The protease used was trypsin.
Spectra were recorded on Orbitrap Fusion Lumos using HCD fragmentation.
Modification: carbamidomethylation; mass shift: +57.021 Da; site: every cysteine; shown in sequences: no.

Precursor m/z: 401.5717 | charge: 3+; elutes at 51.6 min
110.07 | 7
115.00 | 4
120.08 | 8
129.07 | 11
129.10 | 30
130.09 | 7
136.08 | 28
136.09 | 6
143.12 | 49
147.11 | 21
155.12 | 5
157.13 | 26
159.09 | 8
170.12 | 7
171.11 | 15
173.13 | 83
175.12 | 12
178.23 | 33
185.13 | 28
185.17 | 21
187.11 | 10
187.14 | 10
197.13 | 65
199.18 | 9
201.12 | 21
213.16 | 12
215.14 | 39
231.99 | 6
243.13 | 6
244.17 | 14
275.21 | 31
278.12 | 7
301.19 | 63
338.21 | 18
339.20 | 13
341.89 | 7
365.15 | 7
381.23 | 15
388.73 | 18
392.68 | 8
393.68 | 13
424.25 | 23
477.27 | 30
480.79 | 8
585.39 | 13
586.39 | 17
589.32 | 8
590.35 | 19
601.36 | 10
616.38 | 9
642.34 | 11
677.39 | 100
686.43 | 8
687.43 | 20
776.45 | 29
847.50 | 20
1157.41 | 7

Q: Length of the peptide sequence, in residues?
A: 11 residues.

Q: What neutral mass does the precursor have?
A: 1201.693 Da, where the mass equals 3 times (m/z − 1.00728).

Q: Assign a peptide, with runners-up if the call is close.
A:
1. EILAVSLSDKK | confident

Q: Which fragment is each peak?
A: y6+ (677.39); a2+ (215.14); y2+ (275.21); y1-H2O+ (129.10); y4+ (477.27); y7+ (776.45); y8++ (424.25); y1+ (147.11); y8+ (847.50); y5+ (590.35); y7++ (388.73); b3-H2O+ (338.21); y6++ (339.20); y3-NH3++ (187.11); y9++ (480.79); y1-NH3+ (130.09); b2+ (243.13)

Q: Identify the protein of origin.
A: Complement C3 (C3, P01027), residues 803 to 813 (not unique: other genes encoding it, 1).

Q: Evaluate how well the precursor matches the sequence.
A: That is an error of +1.2 ppm, since the calculated m/z is 401.5712.